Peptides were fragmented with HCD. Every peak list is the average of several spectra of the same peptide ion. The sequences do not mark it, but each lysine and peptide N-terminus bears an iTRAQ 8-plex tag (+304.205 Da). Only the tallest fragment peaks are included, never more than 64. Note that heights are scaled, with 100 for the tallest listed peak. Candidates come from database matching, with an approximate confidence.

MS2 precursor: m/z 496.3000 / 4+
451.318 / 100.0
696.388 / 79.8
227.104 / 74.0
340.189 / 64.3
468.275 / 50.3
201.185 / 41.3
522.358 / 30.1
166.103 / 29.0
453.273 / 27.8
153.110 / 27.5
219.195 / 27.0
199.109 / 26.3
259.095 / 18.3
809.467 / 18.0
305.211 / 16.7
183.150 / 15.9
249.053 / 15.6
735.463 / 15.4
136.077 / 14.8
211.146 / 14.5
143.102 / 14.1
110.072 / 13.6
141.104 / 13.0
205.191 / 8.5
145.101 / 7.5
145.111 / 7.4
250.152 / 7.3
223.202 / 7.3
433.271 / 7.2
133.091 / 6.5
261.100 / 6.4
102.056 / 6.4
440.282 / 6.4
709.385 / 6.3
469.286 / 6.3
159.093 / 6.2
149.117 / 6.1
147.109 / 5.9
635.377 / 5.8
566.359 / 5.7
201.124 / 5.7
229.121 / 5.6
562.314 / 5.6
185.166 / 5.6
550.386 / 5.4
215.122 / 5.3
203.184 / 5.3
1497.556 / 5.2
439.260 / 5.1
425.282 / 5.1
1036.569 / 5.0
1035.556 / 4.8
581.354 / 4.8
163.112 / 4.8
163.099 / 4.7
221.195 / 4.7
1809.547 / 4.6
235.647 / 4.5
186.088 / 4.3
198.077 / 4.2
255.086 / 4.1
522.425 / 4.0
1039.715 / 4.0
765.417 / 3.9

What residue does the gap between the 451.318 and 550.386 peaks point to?
Peak-to-peak difference 99.068; matches valine (V), residue mass 99.068.

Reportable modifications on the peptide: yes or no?
None to report.

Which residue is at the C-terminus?
Lysine [K].

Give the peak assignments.
102.06 -> imm(E), 136.08 -> imm(Y), 305.21 -> intact tag, 340.19 -> internal-IPE, 439.26 -> internal-IDIP, 440.28 -> a1, 451.32 -> y1, 453.27 -> internal-IPEL, 468.28 -> b1, 469.29 -> b1 M+1, 550.39 -> y2, 581.35 -> b2, 635.38 -> y9-NH3²⁺, 696.39 -> b3, 735.46 -> y4, 809.47 -> b4, 1035.56 -> b6, 1036.57 -> b6 M+1

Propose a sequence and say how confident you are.
YIDIPELVANVK
Assignment confidence: 99%
Alternative assignments: none

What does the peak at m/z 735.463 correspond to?
The ion observed at m/z 735.463 is y4. It represents the last 4 residues (ANVK), charge 1+.